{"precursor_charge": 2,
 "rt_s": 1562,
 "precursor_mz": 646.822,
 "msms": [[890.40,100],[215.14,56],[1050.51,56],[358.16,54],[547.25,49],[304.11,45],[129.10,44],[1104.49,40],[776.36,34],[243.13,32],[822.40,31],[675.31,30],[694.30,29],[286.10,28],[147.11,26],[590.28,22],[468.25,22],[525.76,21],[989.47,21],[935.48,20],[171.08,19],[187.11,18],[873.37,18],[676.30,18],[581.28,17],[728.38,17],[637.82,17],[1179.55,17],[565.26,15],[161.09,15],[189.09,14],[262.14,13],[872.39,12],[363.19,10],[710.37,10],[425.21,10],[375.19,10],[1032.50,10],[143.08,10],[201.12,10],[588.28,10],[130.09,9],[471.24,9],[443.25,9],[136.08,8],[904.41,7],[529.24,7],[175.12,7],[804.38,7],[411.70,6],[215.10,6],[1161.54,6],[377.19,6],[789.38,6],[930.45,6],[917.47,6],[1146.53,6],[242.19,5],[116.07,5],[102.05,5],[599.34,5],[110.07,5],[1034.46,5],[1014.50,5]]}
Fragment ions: y1+ at 147.11 | y2+ at 262.14 | y3+ at 363.19 | y4+ at 565.26 | y5+ at 694.30 | y6+ at 822.40 | y6++ at 411.70 | y7+ at 935.48 | y7++ at 468.25 | y8+ at 1050.51 | y8++ at 525.76 | y9+ at 1179.55 | y9++ at 590.28 | b2+ at 243.13 | b3+ at 358.16 | b4+ at 471.24 | b5+ at 599.34 | b6+ at 728.38 | b7+ at 930.45 | b9+ at 1146.53 | y1-H2O+ at 129.10 | y1-NH3+ at 130.09 | y4-H2O+ at 547.25 | y6-H2O+ at 804.38 | y7-H2O+ at 917.47 | y8-H2O+ at 1032.50 | y9-H2O+ at 1161.54 | y9-H2O++ at 581.28 | b6-H2O+ at 710.37 | a2+ at 215.14 | a4+ at 443.25 | precursor-H2O++ at 637.82 | internal LK at 242.19 | immonium E at 102.05
Peptide: LEDLKEW(+15.99)TDK (confidence 90%)
Molecular formula: C57H89N13O21
Monoisotopic mass: 1291.6296 Da
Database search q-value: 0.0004
Protein: DNA-directed RNA polymerase subunit beta (rpoB, A0A2D3LHQ5)
Organism: Prevotella intermedia
Neutral mass: 1291.629 Da

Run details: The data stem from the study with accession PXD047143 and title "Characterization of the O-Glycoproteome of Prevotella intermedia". The biological source of the sample is Prevotella intermedia ATCC 25611 = DSM 20706. Sample details: strain: ATCC 25611. enzyme=trypsin. Acquisition was done on Orbitrap Fusion Lumos.